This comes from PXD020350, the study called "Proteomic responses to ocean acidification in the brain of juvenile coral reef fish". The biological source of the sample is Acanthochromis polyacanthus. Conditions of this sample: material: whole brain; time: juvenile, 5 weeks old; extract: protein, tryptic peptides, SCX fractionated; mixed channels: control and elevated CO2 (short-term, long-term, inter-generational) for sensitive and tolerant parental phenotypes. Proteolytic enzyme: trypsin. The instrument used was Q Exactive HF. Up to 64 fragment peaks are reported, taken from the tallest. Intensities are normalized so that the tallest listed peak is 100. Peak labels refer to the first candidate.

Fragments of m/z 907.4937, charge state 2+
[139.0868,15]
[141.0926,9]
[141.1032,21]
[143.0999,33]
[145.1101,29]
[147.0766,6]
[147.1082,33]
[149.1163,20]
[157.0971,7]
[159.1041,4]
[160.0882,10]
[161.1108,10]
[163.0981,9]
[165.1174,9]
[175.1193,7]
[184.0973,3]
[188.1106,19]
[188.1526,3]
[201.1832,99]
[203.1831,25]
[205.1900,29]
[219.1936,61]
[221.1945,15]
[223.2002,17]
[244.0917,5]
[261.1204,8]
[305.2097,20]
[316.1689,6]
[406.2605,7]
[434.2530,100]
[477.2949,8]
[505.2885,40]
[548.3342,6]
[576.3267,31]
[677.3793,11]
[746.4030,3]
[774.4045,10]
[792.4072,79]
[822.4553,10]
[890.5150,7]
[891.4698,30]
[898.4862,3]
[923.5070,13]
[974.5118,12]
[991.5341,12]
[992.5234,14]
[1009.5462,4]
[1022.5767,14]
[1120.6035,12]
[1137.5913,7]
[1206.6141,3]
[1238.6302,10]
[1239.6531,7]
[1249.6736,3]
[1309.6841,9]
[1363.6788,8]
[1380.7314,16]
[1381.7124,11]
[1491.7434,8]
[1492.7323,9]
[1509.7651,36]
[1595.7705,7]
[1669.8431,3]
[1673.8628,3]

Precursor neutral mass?
With 1.00728 as the proton mass, (m/z − 1.00728) × 2 = 1812.973 Da.

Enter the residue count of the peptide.
11 residues.

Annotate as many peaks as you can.
434.25	b1
792.41	b5
505.29	b2
576.33	b3
891.47	b6
305.21	whole tag
1380.73	y10
992.52	b7
1022.58	y6
923.51	y5
974.51	b7-H2O
677.38	b4
1238.63	y8
774.40	b5-H2O
822.46	y4
1309.68	y9
1363.68	y10-NH3
261.12	y2
477.29	a2
1137.59	y7
406.26	a1
147.08	y1
548.33	a3
244.09	y2-NH3
898.49	prec-H2O^2

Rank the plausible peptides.
(+304.21)-EAATDVTK(+304.21)ENQ
Chance of being right: 0.99

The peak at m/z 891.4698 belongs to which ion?
m/z: 891.4698 | Ion: b6 | Description: the first 6 residues (EAATDV), charge 1+

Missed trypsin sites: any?
The number of missed sites is 1: after K8.